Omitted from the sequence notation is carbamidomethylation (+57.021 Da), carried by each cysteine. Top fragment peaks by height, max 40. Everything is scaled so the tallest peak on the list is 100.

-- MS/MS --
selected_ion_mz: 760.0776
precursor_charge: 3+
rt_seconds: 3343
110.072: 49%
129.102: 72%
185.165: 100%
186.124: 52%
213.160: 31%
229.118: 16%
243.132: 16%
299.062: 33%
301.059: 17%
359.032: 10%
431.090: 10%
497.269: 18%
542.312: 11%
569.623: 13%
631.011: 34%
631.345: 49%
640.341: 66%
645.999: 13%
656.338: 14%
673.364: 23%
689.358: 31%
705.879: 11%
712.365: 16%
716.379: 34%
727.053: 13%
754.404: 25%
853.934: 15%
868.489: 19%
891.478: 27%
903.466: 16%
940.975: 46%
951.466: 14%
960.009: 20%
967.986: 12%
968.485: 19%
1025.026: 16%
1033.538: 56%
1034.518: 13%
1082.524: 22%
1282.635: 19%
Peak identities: 110.072 [immonium H], 185.165 [a(2)], 186.124 [internal-GK], 213.160 [b(2)], 229.118 [internal-VE], 243.132 [y(2)-H2O], 497.269 [y(4)], 542.312 [b(11)++], 689.358 [y(20)+++], 705.879 [y(13)++], 712.365 [y(7)], 727.053 [y(21)+++], 754.404 [p-NH3+++], 868.489 [b(9)], 891.478 [b(18)++], 903.466 [y(17)-H2O++], 940.975 [y(18)++], 960.009 [b(19)++], 968.485 [y(9)], 1025.026 [y(20)-NH3++], 1033.538 [y(20)++], 1082.524 [y(10)], 1282.635 [y(12)]
Candidates, best first:
1. VIGKGGENIKSINQQSGAHVEL (confidence 90%)
Molecular formula: C97H164N30O33
Monoisotopic mass: 2277.2077 Da
Precursor error: +1.4 ppm
Protein's organism: Homo sapiens
Neutral mass: 2277.211 Da

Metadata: Species of origin: Homo sapiens. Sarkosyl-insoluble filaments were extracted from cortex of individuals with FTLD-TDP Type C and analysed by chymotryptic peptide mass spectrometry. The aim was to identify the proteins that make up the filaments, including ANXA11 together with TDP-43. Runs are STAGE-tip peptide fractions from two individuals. The sample: material: prefrontal cortex, sarkosyl-insoluble filament extract; clinical group: FTLD-TDP type C; extract: sarkosyl-insoluble, chymotrypsin digest; fraction: 4. Digested with chymotrypsin. Which instrument and fragmentation? Q Exactive Plus and HCD.